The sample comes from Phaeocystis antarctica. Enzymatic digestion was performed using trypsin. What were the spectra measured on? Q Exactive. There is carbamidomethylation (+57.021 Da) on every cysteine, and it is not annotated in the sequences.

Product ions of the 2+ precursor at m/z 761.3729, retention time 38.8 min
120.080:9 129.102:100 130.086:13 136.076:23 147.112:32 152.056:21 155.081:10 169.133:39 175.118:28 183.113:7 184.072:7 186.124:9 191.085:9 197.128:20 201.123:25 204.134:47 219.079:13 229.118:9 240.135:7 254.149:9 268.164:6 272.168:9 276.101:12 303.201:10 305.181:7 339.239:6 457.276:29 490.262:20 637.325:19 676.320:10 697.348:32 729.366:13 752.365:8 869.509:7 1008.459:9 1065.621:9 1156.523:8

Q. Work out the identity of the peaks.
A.
147.112	y1
204.134	y2
305.181	y3
490.262	y6
637.325	y7
752.365	y8
1008.459	y10
676.320	y13++
268.164	b3
129.102	y1-H2O
130.086	y1-NH3
186.124	y2-H2O
729.366	precursor-CH4SO++
254.149	internal-GPV
120.080	imm F

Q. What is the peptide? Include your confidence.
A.
  LGPVM(ox)QQDFGGATGK (confidence 99%)

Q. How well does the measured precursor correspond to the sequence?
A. Referenced to the computed m/z of 761.3719, the error is +1.3 ppm.

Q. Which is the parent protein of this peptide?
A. Micro-fibrillar-associated protein 1 C-terminal domain-containing protein (PANT1444_LOCUS522, A0A7S0HB91), residues 170 to 184.